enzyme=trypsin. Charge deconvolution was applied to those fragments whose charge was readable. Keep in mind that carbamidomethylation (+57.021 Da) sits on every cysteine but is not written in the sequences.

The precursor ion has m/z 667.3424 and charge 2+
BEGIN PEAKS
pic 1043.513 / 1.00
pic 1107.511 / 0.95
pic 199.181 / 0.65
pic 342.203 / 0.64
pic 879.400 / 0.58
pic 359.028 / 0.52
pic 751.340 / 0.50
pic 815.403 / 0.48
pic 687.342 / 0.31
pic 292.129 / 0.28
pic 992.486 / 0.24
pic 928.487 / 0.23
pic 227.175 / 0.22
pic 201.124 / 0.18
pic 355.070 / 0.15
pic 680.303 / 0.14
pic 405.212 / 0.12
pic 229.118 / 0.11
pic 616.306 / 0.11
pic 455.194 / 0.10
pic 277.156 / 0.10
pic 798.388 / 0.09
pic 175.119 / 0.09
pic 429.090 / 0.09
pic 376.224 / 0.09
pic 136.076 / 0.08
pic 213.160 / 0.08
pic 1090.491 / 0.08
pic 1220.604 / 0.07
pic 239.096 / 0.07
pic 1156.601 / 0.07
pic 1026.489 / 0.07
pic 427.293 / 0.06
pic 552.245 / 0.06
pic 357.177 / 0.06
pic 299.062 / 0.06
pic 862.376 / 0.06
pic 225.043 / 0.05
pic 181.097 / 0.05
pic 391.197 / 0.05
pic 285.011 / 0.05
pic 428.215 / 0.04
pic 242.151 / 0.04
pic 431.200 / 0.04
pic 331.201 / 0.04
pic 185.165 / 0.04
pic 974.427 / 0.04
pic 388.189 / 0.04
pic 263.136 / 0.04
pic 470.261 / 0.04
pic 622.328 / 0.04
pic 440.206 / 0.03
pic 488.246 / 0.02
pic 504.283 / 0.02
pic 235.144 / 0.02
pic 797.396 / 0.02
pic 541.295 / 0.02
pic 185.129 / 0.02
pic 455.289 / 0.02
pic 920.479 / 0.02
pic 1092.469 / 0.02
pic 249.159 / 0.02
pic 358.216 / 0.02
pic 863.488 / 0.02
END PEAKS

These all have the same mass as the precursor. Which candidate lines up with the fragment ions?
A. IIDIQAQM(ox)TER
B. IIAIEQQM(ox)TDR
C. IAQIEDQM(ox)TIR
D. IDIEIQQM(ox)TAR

A, i.e. IIDIQAQM(ox)TER. Matched b and y fragment ions: 13 for A, 5 for B, 4 for C and 5 for D.

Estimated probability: 99%
Matched peaks: y1 = 175.12, a2 = 199.18, ID-CO internal = 201.12, b2 = 227.18, ID internal = 229.12, IQ internal = 242.15, b3 = 342.20, DIQ internal = 357.18, y3 = 405.21, a4 = 427.29, DIQA internal = 428.22, y7-H2O^2+ = 431.20, y7^2+ = 440.21, b4 = 455.29, IDIQ internal = 470.26, y4-CH4SO = 488.25, y4 = 552.25, y5-CH4SO = 616.31, y5 = 680.30, y6-CH4SO = 687.34, y6 = 751.34, y7-CH4SO = 815.40, y7-NH3 = 862.38, y7 = 879.40, y8-CH4SO = 928.49, y8 = 992.49, y9-CH4SO = 1043.51, y9-NH3 = 1090.49, y9 = 1107.51, y10-CH4SO = 1156.60, y10 = 1220.60